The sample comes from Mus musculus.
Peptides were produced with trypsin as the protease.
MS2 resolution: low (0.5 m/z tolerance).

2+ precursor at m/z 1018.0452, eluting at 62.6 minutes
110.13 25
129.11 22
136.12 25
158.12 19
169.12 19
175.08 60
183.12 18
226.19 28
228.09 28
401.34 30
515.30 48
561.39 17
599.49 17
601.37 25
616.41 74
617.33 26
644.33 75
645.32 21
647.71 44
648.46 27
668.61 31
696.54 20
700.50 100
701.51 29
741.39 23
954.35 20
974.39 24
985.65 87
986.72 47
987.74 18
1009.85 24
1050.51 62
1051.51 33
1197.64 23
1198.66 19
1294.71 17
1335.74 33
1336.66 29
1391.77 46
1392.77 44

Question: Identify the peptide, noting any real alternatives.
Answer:
#1 ASSLREPPPDAVDVAELLR 99%

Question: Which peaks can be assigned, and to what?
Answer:
| m/z | ion |
|---|---|
| 158.12 | y1-NH3 |
| 175.08 | y1 |
| 228.09 | b3-H2O |
| 401.34 | y3 |
| 515.30 | b5 |
| 561.39 | b11++ |
| 599.49 | y11++ |
| 601.37 | y5 |
| 616.41 | a6 |
| 644.33 | b6 |
| 645.32 | b6 isotope |
| 647.71 | y12++ |
| 668.61 | b13++ |
| 696.54 | y13++ |
| 700.50 | y6 |
| 701.51 | y6 isotope |
| 741.39 | b7 |
| 985.65 | y9 |
| 986.72 | y9 isotope |
| 1050.51 | b10 |
| 1051.51 | b10 isotope |
| 1197.64 | y11 |
| 1198.66 | y11 isotope |
| 1294.71 | y12 |
| 1335.74 | b13 |
| 1336.66 | b13 isotope |
| 1391.77 | y13 |
| 1392.77 | y13 isotope |

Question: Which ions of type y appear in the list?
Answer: y1, y3, y5, y6, y9, y11, y12 and y13.

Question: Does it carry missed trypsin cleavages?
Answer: Cleavage did not occur after R5; the total is 1.

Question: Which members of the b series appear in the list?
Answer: b5, b6, b7, b10, b11 and b13.